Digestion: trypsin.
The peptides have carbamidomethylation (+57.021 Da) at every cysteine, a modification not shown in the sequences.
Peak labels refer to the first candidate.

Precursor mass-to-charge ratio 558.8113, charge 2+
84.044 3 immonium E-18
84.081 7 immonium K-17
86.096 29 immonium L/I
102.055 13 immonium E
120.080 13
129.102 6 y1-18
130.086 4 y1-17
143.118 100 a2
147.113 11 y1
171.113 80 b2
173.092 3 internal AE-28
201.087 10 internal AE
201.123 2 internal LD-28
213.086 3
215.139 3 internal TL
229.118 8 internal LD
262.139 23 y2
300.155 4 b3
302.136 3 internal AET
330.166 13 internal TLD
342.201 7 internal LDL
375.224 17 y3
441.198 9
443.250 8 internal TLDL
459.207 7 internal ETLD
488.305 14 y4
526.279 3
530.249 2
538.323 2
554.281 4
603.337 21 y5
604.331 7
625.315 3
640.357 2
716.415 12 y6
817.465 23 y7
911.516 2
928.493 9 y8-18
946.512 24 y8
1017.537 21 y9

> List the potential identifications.
VAETLDLIDK
Confidence: 0.99

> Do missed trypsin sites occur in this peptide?
Count: 0.

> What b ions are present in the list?
b2 and b3.